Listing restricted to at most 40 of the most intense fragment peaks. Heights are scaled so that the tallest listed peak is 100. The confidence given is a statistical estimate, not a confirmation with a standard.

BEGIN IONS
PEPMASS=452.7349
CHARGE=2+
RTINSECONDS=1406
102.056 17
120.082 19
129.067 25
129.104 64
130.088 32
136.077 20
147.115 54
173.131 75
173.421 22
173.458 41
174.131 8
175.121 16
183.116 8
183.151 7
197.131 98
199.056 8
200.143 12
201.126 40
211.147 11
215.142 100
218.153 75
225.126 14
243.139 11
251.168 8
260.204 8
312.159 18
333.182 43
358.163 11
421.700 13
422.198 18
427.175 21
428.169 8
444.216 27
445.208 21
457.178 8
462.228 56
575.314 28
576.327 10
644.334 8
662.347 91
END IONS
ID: EISLEDAK
Conf.: 0.99
Close rivals: -
Modifications: none | Formula: C38H65N9O16 | Precursor error: +0.4 ppm | Share of listed intensity explained: 59% | Backbone bonds with an ion: 6 of 7 | Source protein: Transcription termination/antitermination protein NusA (nusA, D5RDJ3) | Taxon: Fusobacterium nucleatum
Fragment matches: [(215.142, "a2"), (662.347, "y6"), (218.153, "y2"), (129.104, "y1-18"), (462.228, "y4"), (147.115, "y1"), (333.182, "y3"), (201.126, "y2-17"), (130.088, "y1-17"), (575.314, "y5"), (444.216, "y4-18"), (312.159, "b3-18"), (102.056, "a1"), (225.126, "b2-18"), (200.143, "y2-18"), (243.139, "b2"), (644.334, "y6-18")]

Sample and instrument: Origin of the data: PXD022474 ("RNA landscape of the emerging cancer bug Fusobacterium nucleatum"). The sample derives from Fusobacterium nucleatum subsp. nucleatum ATCC 23726. Digest: trypsin. Precursors were fragmented using HCD; instrument: Orbitrap Fusion.